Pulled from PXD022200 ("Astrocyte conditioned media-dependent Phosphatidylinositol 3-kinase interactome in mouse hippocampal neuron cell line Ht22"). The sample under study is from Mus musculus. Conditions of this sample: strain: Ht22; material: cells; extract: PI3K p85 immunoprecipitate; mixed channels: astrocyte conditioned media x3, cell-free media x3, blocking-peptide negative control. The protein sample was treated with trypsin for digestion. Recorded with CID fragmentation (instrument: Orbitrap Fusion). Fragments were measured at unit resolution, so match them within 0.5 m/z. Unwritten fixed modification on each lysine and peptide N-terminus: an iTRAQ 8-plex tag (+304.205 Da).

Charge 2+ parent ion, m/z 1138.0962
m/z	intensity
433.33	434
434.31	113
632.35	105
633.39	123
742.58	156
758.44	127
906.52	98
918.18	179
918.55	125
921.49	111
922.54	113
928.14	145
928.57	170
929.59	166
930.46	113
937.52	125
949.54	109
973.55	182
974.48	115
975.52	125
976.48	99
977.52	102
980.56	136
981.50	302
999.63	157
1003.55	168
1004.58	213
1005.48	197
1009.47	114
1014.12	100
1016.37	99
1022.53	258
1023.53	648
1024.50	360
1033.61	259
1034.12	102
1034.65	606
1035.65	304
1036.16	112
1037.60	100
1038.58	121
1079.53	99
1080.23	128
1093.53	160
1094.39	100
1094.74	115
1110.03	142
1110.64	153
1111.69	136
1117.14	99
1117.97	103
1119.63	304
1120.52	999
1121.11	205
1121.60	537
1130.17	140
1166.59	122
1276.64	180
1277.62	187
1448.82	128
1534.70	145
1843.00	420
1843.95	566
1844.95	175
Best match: QPLVEQPEEYALQVN[Deamidated]GR
How sure: 0.50
Competing matches: QPLVEQPEEYALQ[Deamidated]VNGR - 0.15
Ion assignments for the first candidate: y16+i = 1843.95, b1 = 433.33, y16 = 1843.00, b6-H2O = 981.50, y9-NH3 = 1033.61, y11 = 1276.64, b6 = 999.63, b4 = 742.58, y7 = 758.44, b1+i = 434.31, y8 = 921.49, b7-NH3 = 1079.53